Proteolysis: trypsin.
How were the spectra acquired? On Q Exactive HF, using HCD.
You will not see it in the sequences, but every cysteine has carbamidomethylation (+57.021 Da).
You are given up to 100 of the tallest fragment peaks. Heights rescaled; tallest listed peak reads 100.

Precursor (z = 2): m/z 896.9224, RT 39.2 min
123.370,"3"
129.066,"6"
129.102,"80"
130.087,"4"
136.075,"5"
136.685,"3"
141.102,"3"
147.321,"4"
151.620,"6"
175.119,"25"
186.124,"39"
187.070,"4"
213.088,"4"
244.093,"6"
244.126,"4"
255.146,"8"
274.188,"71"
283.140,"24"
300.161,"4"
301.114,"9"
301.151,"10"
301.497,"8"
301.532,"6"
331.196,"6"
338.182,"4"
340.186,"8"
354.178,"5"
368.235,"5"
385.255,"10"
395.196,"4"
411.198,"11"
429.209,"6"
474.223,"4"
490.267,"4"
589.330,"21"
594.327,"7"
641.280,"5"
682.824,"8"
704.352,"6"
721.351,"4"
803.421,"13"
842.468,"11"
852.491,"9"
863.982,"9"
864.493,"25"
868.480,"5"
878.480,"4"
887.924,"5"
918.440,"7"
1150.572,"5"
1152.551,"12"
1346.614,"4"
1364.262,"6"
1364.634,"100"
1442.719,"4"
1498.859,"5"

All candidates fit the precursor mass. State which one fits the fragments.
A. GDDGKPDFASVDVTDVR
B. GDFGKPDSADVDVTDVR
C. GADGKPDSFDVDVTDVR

GADGKPDSFDVDVTDVR, candidate C. A count of matched b and y ions gives 6 for A, 7 for B and 15 for C.

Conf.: 99%
Assignments: 129.07 is b2; 175.12 is y1; 186.12 is internal GK; 187.07 is internal AD; 213.09 is internal PD; 244.09 is b3; 274.19 is y2; 301.11 is b4; 301.15 is internal DGK; 411.20 is b5-H2O; 429.21 is b5; 490.27 is y4; 589.33 is y5; 641.28 is b7; 682.82 is y12²⁺; 704.35 is y6; 803.42 is y7; 887.92 is p-H2O²⁺; 918.44 is y8; 1152.55 is y10; 1346.61 is y12-H2O; 1364.63 is y12